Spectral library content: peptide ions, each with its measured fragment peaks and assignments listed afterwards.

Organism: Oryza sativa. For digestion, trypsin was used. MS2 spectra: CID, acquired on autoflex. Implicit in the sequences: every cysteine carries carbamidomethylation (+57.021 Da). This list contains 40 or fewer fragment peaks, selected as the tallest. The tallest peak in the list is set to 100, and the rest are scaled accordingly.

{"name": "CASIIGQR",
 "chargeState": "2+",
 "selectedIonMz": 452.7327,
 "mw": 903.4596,
 "m_z": [204.0816, 232.0727, 301.0973, 301.1065, 301.1212, 319.1040, 319.1171, 319.1276, 326.1408, 360.1986, 369.1532, 386.1686, 387.1900, 404.1970, 414.1794, 414.1991, 415.1655, 432.1913, 443.7430, 456.2576, 473.2821, 474.3025, 545.2717, 569.3458, 586.3651, 586.4250, 655.3882, 656.3719, 664.3603, 673.3524, 673.3982, 673.4354, 674.3255, 683.3691, 683.3872, 744.3904, 744.4329, 868.4503, 886.4438, 904.4678],
 "relInt": [2, 4, 10, 8, 3, 14, 5, 2, 4, 24, 4, 6, 3, 2, 10, 3, 2, 4, 3, 4, 48, 2, 2, 3, 26, 3, 5, 5, 2, 10, 100, 9, 3, 2, 3, 6, 31, 3, 13, 12],
 "assignment": ["a(2)", "b(2)", "b(3)-H2O", "", "", "b(3)", "", "", "", "y(3)", "", "", "", "a(4)", "b(4)-H2O", "", "", "b(4)", "", "y(4)-NH3", "y(4)", "", "b(5)", "y(5)-NH3", "y(5)", "", "y(6)-H2O", "y(6)-NH3", "", "", "y(6)", "", "", "", "", "", "y(7)", "", "", "p"]}
Confidence: very strong